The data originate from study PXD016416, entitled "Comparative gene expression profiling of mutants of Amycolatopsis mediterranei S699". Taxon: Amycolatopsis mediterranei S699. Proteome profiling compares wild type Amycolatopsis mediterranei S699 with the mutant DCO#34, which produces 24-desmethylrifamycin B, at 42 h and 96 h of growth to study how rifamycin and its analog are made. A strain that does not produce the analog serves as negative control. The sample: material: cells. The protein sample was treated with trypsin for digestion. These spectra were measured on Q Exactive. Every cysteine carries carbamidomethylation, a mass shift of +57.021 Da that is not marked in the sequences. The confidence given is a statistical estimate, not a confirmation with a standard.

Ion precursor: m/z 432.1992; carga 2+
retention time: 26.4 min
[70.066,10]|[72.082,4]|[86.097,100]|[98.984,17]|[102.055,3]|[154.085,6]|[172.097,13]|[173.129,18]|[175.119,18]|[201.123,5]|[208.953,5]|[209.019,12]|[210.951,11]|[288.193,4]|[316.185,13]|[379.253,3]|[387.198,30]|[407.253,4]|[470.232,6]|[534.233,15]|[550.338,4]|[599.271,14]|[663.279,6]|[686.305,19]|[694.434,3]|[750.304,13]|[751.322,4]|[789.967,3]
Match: LSEM(ox)PDR
Est. probability: 99%
Mods: oxidation on M4
Formula: C34H58N10O14S
Calculated mass: 862.3855 Da
Precursor error: -1.9 ppm
Share of listed intensity explained: 67%
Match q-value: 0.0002
From protein: PA containing protein (RAM_04395, A0A9R0U696)
Protein's organism: Amycolatopsis mediterranei
Observed mass: 862.384 Da
Peaks accounted for:
70.066: immonium P
86.097: immonium L/I
102.055: immonium E
173.129: a2
175.119: y1
201.123: b2
387.198: y3
470.232: y4-CH4SO
534.233: y4
663.279: y5
686.305: y6-CH4SO
750.304: y6